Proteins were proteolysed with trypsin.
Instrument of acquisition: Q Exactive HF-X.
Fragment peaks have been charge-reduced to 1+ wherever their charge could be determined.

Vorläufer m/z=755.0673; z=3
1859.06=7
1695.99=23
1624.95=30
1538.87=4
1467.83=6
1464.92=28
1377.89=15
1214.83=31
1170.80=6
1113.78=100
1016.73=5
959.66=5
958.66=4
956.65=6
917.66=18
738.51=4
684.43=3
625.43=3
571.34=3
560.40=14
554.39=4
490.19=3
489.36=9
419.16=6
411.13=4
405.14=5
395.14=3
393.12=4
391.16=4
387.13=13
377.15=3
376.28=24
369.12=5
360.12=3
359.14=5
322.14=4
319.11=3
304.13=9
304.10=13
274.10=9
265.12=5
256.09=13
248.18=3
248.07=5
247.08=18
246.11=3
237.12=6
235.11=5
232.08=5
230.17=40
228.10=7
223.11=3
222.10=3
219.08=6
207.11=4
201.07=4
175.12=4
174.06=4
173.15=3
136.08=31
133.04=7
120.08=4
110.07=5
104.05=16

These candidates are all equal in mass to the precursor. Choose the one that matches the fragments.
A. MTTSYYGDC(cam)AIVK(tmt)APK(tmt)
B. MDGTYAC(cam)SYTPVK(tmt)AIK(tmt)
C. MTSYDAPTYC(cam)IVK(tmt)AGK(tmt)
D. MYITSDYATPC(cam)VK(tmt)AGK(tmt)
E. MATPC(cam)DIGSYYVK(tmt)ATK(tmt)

Result: B, MDGTYAC(cam)SYTPVK(tmt)AIK(tmt). Match counts for b and y ions: 2 for A, 15 for B, 1 for C, 1 for D and 2 for E.

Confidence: 0.99
Peak annotations: 104.05 is imm M | 133.04 is imm C(cam) | 136.08 is imm Y | 207.11 is YA-CO internal | 219.08 is a2 | 230.17 is whole tag | 232.08 is AC(cam) internal | 235.11 is YA internal | 237.12 is TY-CO internal | 247.08 is b2 | 248.07 is C(cam)S internal | 256.09 is DGT-H2O internal | 265.12 is TY internal | 274.10 is DGT internal | 304.10 is b3 | 304.13 is GTY-H2O internal | 319.11 is AC(cam)S internal | 322.14 is GTY internal | 376.28 is y1 | 377.15 is a4 | 387.13 is b4-H2O | 393.12 is C(cam)SY-H2O internal | 395.14 is YAC(cam) internal | 405.14 is b4 | 411.13 is C(cam)SY internal | 489.36 is y2 | 554.39 is PVK(tmt) internal | 560.40 is y3 | 625.43 is PVK(tmt)A internal | 738.51 is PVK(tmt)AI internal | 917.66 is y4 | 1016.73 is y5 | 1113.78 is y6 | 1214.83 is y7 | 1377.89 is y8 | 1464.92 is y9 | 1624.95 is y10 | 1695.99 is y11 | 1859.06 is y12